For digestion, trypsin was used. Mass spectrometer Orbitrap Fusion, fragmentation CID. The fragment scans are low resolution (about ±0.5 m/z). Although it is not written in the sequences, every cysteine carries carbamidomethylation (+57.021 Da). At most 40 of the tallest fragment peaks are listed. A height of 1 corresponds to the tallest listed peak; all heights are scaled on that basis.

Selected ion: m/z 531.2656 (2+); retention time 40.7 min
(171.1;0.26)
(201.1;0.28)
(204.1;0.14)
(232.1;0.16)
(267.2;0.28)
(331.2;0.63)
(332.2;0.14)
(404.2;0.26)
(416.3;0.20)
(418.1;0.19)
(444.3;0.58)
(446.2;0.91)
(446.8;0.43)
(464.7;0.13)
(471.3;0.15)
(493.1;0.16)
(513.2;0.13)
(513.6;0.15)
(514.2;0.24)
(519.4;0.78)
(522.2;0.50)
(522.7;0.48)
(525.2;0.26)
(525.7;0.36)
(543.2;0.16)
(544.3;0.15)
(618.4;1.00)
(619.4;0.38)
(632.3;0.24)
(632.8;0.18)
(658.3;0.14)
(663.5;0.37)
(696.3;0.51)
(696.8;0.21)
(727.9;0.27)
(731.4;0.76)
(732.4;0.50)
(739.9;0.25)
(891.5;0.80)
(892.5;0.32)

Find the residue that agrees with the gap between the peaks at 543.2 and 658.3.
For a gap of 115.1, the match is aspartate (D), with residue mass 115.0.

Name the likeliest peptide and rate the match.
VACLVDEAGK - 99%

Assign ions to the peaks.
618.4 y6
446.2 y8++
891.5 y8
519.4 y5
731.4 y7
331.2 b3
444.3 b4
522.2 p-H2O++
619.4 y6 iso1
892.5 y8 iso1
404.2 y4
171.1 b2
416.3 a4
543.2 b5
204.1 y2
658.3 b6

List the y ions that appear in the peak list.
y2, y4, y5, y6, y7 and y8.

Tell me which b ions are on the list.
b2, b3, b4, b5 and b6.

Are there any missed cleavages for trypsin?
No missed cleavages.

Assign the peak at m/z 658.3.
Peak at m/z 658.3, assigned b6: the first 6 residues (VACLVD), charge 1+.